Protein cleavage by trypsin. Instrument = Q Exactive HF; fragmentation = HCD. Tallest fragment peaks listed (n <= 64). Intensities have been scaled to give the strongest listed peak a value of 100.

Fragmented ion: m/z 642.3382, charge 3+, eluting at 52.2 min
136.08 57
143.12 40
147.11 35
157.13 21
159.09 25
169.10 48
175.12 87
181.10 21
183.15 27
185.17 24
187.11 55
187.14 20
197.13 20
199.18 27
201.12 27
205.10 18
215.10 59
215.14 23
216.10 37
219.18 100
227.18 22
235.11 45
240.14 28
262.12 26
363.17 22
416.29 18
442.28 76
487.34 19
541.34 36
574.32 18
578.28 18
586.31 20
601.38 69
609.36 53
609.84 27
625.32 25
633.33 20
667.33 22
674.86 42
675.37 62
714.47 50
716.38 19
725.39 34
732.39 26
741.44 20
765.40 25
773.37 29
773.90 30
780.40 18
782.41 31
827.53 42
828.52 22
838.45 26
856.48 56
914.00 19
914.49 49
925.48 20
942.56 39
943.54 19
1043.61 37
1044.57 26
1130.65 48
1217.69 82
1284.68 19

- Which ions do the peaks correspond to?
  [(175.12, "y1"), (1217.69, "y11"), (601.38, "y5"), (675.37, "y12++ M+1"), (215.10, "b2"), (187.11, "a2"), (609.36, "y11++"), (714.47, "y6"), (1130.65, "y10"), (674.86, "y12++"), (942.56, "y8"), (1043.61, "y9"), (725.39, "y13++"), (782.41, "y14++"), (773.90, "y14-NH3++"), (716.38, "y13-H2O++"), (487.34, "y4"), (416.29, "y3")]

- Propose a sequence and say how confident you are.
  VDFNTMSSTDLLNALKR
Certainty: 99%
Lower-ranked matches: -

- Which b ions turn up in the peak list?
  b2.